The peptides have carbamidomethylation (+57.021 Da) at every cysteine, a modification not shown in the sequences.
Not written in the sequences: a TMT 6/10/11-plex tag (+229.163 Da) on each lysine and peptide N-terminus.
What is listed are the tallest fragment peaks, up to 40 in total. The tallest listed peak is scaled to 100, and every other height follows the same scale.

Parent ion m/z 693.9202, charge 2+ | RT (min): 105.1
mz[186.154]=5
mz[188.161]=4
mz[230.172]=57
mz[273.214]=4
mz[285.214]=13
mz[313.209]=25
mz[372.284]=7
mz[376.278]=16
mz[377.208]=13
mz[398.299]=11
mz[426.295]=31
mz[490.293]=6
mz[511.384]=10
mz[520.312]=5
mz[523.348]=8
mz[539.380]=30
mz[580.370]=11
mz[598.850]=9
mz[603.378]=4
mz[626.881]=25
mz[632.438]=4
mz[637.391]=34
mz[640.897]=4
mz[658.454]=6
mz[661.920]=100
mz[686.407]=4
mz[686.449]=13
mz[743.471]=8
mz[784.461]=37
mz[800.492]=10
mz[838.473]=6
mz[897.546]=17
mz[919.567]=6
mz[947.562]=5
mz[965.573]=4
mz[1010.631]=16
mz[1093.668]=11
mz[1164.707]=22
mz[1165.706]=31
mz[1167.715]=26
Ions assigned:
661.920,p-CH4SO 2+
230.172,intact tag
784.461,y5
637.391,y4
426.295,b2-CH4SO
539.380,b3-CH4SO
897.546,y6
376.278,y1
1010.631,y7
686.449,b4-CH4SO
377.208,b1
580.370,y3
800.492,b6-CH4SO
743.471,b5-CH4SO
523.348,y2
490.293,b2
947.562,b7-CH4SO
603.378,b3
Possible sequences:
1) M(+15.99)LLFGGFK: confident
Modifications: oxidation on M1
Chemical formula: C61[13C]8H109N11[15N]2O14S
Calculated mass: 1385.8147 Da
Share of listed intensity explained: 63%
Source protein: Inner-membrane translocator (Dhaf_2257, B8FSS7)
Location: 58-65
Taxon: Desulfitobacterium hafniense

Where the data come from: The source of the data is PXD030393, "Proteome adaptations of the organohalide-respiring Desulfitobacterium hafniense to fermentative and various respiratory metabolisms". The sample material stems from Desulfitobacterium hafniense DCB-2. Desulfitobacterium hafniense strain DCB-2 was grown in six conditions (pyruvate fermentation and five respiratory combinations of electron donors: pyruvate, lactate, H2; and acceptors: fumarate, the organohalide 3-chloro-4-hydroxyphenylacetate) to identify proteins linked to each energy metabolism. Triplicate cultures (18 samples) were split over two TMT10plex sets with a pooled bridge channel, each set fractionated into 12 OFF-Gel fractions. The sample: strain: DCB-2; material: cells; extract: OFF-Gel peptide fraction; fraction: 12. Enzymatic digestion was performed using trypsin. Mass spectrometer Orbitrap Fusion Lumos, fragmentation HCD.